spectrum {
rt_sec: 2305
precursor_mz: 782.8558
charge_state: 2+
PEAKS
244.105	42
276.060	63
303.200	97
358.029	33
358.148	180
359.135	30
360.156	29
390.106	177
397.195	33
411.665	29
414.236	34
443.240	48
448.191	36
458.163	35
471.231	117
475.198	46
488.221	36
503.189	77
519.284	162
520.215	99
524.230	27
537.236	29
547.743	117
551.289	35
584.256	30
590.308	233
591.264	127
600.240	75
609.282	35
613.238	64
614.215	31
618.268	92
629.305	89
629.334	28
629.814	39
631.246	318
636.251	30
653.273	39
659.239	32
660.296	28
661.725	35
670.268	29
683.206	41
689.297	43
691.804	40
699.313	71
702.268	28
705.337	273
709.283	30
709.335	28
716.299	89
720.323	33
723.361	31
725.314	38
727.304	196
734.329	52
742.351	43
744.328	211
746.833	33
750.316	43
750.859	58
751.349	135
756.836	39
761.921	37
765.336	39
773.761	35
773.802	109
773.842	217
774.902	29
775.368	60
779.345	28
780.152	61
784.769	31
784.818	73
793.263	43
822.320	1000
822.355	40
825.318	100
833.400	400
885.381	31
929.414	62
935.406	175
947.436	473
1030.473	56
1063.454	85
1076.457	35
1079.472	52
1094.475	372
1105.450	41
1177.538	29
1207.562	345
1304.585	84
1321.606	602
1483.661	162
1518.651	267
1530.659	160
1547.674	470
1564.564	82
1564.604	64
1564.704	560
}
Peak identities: 303.200 y3+ +GVK; 519.284 y5+ +SE; 590.308 y6+ +A; 705.337 y7+ +D; 833.400 y8+ +Q; 947.436 y9+ +N; 1094.475 y10+ +M(+15.99); 547.743 y10++; 1207.562 y11+ +L; 1321.606 y12+ +N; 244.105 b2+ +GW; 358.148 b3+ +N; 471.231 b4+ +L; 618.268 b5+ +M(+15.99); 414.236 y4-H2O+; 929.414 y9-H2O+; 1030.473 y10-CH4SO+; 1076.457 y10-H2O+; 1304.585 y12-NH3+; 443.240 a4+; 750.859 parent-CH4SO++; 773.842 parent-H2O++; 1564.704 parent+
Possible sequences:
* GWNLM(+15.99)NQDASEGVK 99%
Calculated monoisotopic mass: 1563.6988 Da | Share of listed intensity explained: 42% | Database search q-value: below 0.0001

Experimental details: Proteolytic enzyme: trypsin. Spectrometer: timsTOF Pro.